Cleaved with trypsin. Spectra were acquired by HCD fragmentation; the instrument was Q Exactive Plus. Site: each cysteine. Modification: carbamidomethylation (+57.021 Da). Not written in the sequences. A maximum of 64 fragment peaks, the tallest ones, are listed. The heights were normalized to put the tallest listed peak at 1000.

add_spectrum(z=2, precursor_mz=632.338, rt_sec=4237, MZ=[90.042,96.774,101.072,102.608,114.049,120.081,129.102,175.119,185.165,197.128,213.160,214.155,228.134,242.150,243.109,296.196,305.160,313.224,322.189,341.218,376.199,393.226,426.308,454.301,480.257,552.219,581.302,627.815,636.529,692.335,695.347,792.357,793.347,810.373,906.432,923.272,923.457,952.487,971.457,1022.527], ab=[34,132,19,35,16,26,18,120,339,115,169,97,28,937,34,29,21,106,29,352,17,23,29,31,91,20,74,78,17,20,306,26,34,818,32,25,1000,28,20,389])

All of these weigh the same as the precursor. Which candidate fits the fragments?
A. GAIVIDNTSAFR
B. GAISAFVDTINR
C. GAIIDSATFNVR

Candidate A.

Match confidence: secure, 99%
Assigned peaks:
* 923.46 = y8
* 242.15 = b3
* 810.37 = y7
* 1022.53 = y9
* 341.22 = b4
* 185.17 = IV-CO internal
* 695.35 = y6
* 213.16 = IV internal
* 175.12 = y1
* 313.22 = a4
* 214.16 = a3
* 480.26 = y4
* 581.30 = y5
* 793.35 = y7-NH3
* 906.43 = y8-NH3
* 454.30 = b5
* 426.31 = a5
* 322.19 = y2
* 120.08 = Imm-F
* 792.36 = y7-H2O
* 393.23 = y3
* 305.16 = y2-NH3
* 101.07 = a2
* 376.20 = y3-NH3